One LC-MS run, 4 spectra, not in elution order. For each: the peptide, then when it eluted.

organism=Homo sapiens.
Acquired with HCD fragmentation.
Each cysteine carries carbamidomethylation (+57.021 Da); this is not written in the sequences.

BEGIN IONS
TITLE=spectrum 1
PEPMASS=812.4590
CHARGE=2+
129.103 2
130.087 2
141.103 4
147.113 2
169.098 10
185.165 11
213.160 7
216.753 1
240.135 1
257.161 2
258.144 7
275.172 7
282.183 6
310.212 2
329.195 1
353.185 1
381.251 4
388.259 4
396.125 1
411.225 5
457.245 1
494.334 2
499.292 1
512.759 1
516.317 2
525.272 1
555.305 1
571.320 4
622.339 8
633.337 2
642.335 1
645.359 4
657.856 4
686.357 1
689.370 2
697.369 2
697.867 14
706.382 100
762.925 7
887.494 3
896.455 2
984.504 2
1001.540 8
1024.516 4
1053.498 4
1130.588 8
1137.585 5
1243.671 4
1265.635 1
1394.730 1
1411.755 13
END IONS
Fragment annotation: 129.103 -> y1-18; 130.087 -> y1-17; 141.103 -> PA-28 internal; 147.113 -> y1; 169.098 -> PA internal; 185.165 -> a2; 213.160 -> b2; 257.161 -> y2-18; 258.144 -> y2-17; 275.172 -> y2; 282.183 -> LPA internal; 310.212 -> b3; 381.251 -> b4; 388.259 -> y3; 411.225 -> PALE internal; 494.334 -> b5; 499.292 -> y4-17; 516.317 -> y4; 525.272 -> PALEN internal; 622.339 -> y10^2; 645.359 -> y5; 657.856 -> y11^2; 697.369 -> y12-18^2; 697.867 -> y12-17^2; 706.382 -> y12^2; 762.925 -> y13^2; 887.494 -> y7; 984.504 -> y8-17; 1001.540 -> y8; 1130.588 -> y9; 1243.671 -> y10; 1394.730 -> y12-17; 1411.755 -> y12
Possible sequences:
1. VLPALENNKEQIQK (0.99)
RT: 34.2 min

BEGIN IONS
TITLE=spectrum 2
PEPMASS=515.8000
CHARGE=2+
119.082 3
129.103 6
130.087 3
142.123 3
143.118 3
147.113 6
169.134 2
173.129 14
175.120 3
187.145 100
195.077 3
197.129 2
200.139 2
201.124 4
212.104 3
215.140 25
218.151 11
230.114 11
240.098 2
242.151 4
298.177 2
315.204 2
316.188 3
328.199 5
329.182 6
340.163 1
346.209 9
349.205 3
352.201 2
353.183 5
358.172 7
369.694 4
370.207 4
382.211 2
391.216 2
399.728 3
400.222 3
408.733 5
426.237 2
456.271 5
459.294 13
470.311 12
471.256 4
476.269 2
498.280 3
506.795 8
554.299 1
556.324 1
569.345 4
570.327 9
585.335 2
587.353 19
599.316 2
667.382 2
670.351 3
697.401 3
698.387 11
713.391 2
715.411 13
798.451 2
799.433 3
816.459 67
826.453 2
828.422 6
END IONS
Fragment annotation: 129.103 -> y1-18; 130.087 -> y1-17; 147.113 -> y1; 187.145 -> a2; 197.129 -> b2-18; 200.139 -> y2-18; 201.124 -> y2-17; 212.104 -> TQ-18 internal; 215.140 -> b2; 218.151 -> y2; 230.114 -> TQ internal; 242.151 -> QL internal; 298.177 -> b3-18; 316.188 -> b3; 328.199 -> y3-18; 329.182 -> y3-17; 340.163 -> TQQ-18 internal; 346.209 -> y3; 358.172 -> TQQ internal; 370.207 -> QQL internal; 399.728 -> y7-18^2; 400.222 -> y7-17^2; 408.733 -> y7^2; 426.237 -> b4-18; 456.271 -> y8-18^2; 459.294 -> y4; 471.256 -> LTQQ internal; 506.795 -> prec-18^2; 554.299 -> b5-18; 570.327 -> y5-17; 587.353 -> y5; 667.382 -> b6-18; 698.387 -> y6-17; 715.411 -> y6; 798.451 -> y7-18; 799.433 -> y7-17; 816.459 -> y7
Possible sequences:
1. TLTQQLQAK (0.99)
RT: 27.3 min

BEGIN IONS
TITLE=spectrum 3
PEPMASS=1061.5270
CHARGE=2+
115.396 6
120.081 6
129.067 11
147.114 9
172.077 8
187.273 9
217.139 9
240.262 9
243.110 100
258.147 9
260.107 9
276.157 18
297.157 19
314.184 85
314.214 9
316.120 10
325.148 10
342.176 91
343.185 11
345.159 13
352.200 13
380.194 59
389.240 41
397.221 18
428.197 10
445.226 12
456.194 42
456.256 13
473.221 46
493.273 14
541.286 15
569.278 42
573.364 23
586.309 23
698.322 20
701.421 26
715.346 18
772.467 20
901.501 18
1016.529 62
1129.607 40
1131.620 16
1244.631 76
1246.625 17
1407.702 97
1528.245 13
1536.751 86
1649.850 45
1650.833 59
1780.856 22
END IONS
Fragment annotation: 129.067 -> b2; 147.114 -> y1; 243.110 -> b3; 258.147 -> y2-18; 276.157 -> y2; 314.184 -> a4; 325.148 -> b4-17; 342.176 -> b4; 345.159 -> NVM internal; 389.240 -> y3; 445.226 -> a5; 456.194 -> b5-17; 473.221 -> b5; 569.278 -> b6-17; 573.364 -> y5; 586.309 -> b6; 698.322 -> b7-17; 701.421 -> y6; 715.346 -> b7; 772.467 -> y7; 901.501 -> y8; 1016.529 -> y9; 1129.607 -> y10; 1244.631 -> y11; 1407.702 -> y12; 1536.751 -> y13; 1649.850 -> y14; 1780.856 -> y15
Possible sequences:
1. GANVMLEYDIDEAQALLEK (0.99)
RT: 59.2 min

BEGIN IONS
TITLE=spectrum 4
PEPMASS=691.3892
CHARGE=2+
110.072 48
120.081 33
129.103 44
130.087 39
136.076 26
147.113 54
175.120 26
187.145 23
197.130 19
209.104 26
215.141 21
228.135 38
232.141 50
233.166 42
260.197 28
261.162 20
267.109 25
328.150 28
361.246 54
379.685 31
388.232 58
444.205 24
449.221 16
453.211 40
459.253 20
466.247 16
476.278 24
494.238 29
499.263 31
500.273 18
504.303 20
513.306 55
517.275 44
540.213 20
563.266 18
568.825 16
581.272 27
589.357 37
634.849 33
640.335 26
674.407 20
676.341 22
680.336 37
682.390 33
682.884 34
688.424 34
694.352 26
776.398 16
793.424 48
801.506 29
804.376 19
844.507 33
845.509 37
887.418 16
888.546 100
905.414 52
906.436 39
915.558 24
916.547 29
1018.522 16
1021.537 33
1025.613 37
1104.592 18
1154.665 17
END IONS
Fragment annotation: 110.072 -> imm(H); 129.103 -> y1-18; 130.087 -> y1-17; 147.113 -> y1; 187.145 -> TL-28 internal; 197.130 -> TL-18 internal; 215.141 -> TL internal; 228.135 -> b2; 260.197 -> y2; 267.109 -> EH internal; 361.246 -> y3; 459.253 -> y4-17; 476.278 -> y4; 494.238 -> b4; 504.303 -> y9-18^2; 513.306 -> y9^2; 563.266 -> b5-18; 568.825 -> y10-18^2; 581.272 -> b5; 589.357 -> y5; 634.849 -> y11^2; 676.341 -> b6-18; 682.390 -> prec-18^2; 682.884 -> prec-17^2; 688.424 -> y6; 694.352 -> b6; 776.398 -> b7-17; 793.424 -> b7; 801.506 -> y7; 888.546 -> y8; 1021.537 -> b9; 1025.613 -> y9
Possible sequences:
1. LNEHSLVIDTLK (0.99)
RT: 52.3 min